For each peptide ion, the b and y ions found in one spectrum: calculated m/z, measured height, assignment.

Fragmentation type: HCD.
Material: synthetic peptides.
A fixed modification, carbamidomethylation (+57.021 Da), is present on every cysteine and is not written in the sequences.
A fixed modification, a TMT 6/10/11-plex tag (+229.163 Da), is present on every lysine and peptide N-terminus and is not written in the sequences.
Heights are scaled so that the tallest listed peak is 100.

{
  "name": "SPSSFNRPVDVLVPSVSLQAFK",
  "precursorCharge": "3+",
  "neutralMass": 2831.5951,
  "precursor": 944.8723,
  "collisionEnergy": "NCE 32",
  "mz": [317.202, 376.276, 501.287, 503.269, 523.344, 588.319, 594.381, 601.330, 603.358, 652.892, 658.843, 708.378, 722.440, 735.387, 764.920, 814.454, 835.524, 849.430, 862.980, 906.496, 922.556, 956.031, 999.547, 1005.531, 1021.624, 1056.089, 1108.656, 1120.118, 1123.149, 1155.636, 1205.709, 1210.181, 1229.171, 1258.707, 1304.778, 1316.680, 1415.748, 1417.862, 1516.930, 1528.832, 1627.901, 1828.078],
  "ab": [24, 21, 2, 13, 23, 2, 28, 2, 19, 3, 80, 15, 23, 2, 59, 100, 10, 2, 3, 11, 22, 13, 16, 2, 5, 11, 7, 15, 1, 11, 62, 1, 5, 28, 6, 5, 1, 4, 15, 5, 16, 1],
  "ion": ["b1", "y1", "b3", "b7²⁺", "y2", "b4", "y3", "b9²⁺", "y9²⁺", "y10²⁺", "b10²⁺", "b11²⁺", "y4", "b5", "b12²⁺", "b13²⁺", "y5", "b6", "b14²⁺", "b15²⁺", "y6", "b16²⁺", "b17²⁺", "b7", "y7", "b18²⁺", "y8", "b19²⁺", "y18²⁺", "b20²⁺", "y9", "y20²⁺", "b21²⁺", "y21²⁺", "y10", "b10", "b11", "y11", "y12", "b12", "b13", "y15"]
}

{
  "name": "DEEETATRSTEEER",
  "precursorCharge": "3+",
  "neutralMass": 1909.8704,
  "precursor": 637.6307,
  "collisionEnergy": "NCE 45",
  "mz": [175.119, 304.162, 345.197, 433.204, 453.717, 474.240, 504.241, 539.760, 562.247, 581.283, 590.284, 603.282, 624.799, 654.805, 663.294, 675.323, 732.325, 739.844, 750.326, 783.848, 804.365, 833.373, 868.887, 904.410, 906.428, 1005.457, 1007.475, 1248.591],
  "ab": [100, 72, 32, 19, 2, 40, 2, 3, 9, 6, 10, 64, 2, 4, 14, 3, 58, 10, 39, 10, 7, 25, 4, 14, 1, 9, 1, 2],
  "ion": ["y1", "y2", "b1", "y3", "y7²⁺", "b2", "y8²⁺", "y9²⁺", "y4", "b8²⁺", "y10²⁺", "b3", "b9²⁺", "y11²⁺", "y5", "b10²⁺", "b4", "b11²⁺", "y6", "y13²⁺", "b12²⁺", "b5", "b13²⁺", "b6", "y7", "b7", "y8", "b9"]
}

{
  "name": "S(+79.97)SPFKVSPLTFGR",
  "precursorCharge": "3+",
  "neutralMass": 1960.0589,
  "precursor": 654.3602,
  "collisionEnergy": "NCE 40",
  "mz": [175.119, 232.140, 379.209, 397.169, 484.201, 543.293, 592.828, 593.341, 617.379, 636.344, 690.393, 690.914, 739.440, 741.412, 777.425, 782.956, 876.494, 893.981, 1233.752],
  "ab": [96, 22, 25, 48, 10, 43, 28, 25, 32, 17, 90, 8, 100, 13, 76, 77, 47, 6, 5],
  "ion": ["y1", "y2", "y3", "b1", "b2", "b5²⁺", "b6²⁺", "y5", "y9²⁺", "b7²⁺", "y6", "y10²⁺", "y11²⁺", "b9²⁺", "y7", "y12²⁺", "y8", "b12²⁺", "y9"]
}

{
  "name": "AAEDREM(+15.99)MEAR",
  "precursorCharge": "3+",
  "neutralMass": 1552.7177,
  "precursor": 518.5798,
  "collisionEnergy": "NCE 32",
  "mz": [175.119, 246.156, 372.244, 375.199, 386.711, 451.232, 469.713, 501.287, 527.226, 590.270, 616.314, 653.275, 654.792, 690.310, 782.317],
  "ab": [40, 100, 9, 12, 16, 10, 22, 53, 43, 14, 34, 9, 55, 17, 5],
  "ion": ["y1", "y2", "b2", "y3", "b5²⁺", "b6²⁺", "y7²⁺", "b3", "y8²⁺", "b8²⁺", "b4", "y5", "b9²⁺", "b10²⁺", "y6"]
}

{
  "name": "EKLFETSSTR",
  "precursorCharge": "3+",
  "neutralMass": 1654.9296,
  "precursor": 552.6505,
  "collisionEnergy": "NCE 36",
  "mz": [175.119, 276.167, 358.739, 359.213, 363.199, 415.281, 450.231, 488.815, 551.278, 603.860, 647.376, 649.369, 680.321, 690.892, 716.471, 741.416, 827.389, 940.473],
  "ab": [100, 8, 43, 23, 8, 56, 13, 50, 64, 54, 75, 52, 38, 57, 3, 60, 43, 29],
  "ion": ["y1", "y2", "b2²⁺", "b1", "y3", "b3²⁺", "y4", "b4²⁺", "y5", "b6²⁺", "b7²⁺", "y9²⁺", "y6", "b8²⁺", "b2", "b9²⁺", "y7", "y8"]
}

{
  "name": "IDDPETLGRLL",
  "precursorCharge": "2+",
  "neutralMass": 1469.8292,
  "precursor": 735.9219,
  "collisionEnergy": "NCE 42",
  "mz": [132.102, 245.186, 343.254, 401.287, 458.281, 571.393, 573.308, 613.833, 670.361, 799.404, 801.483, 898.536, 900.451, 1013.563, 1070.557, 1128.589],
  "ab": [1, 7, 17, 3, 39, 4, 100, 5, 4, 13, 1, 87, 8, 6, 2, 2],
  "ion": ["y1", "y2", "b1", "y3", "b2", "y5", "b3", "b9²⁺", "b4", "b5", "y7", "y8", "b6", "y9", "b8", "y10"]
}

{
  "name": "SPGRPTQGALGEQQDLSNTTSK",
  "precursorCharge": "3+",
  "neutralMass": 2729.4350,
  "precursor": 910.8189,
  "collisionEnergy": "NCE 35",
  "mz": [314.192, 317.202, 376.276, 463.308, 471.276, 505.783, 541.301, 564.355, 597.843, 626.354, 627.378, 665.403, 690.875, 754.905, 779.446, 818.934, 866.478, 876.447, 932.989, 953.537, 976.505, 979.562, 1010.558, 1033.527, 1081.595, 1084.051, 1094.589, 1194.679, 1207.627, 1222.648, 1350.706, 1380.743, 1508.802, 1536.770, 1751.887],
  "ab": [5, 39, 34, 39, 3, 4, 13, 37, 8, 7, 8, 28, 34, 16, 28, 12, 51, 100, 13, 4, 8, 32, 5, 6, 4, 4, 23, 6, 13, 8, 5, 15, 6, 4, 9],
  "ion": ["b4²⁺", "b1", "y1", "y2", "b3", "b8²⁺", "b9²⁺", "y3", "b10²⁺", "b11²⁺", "b4", "y4", "b12²⁺", "b13²⁺", "y5", "b14²⁺", "y6", "b15²⁺", "b16²⁺", "b7", "b17²⁺", "y7", "b8", "b18²⁺", "b9", "b19²⁺", "y8", "b10", "y21²⁺", "y9", "y10", "b12", "b13", "y12", "b15"]
}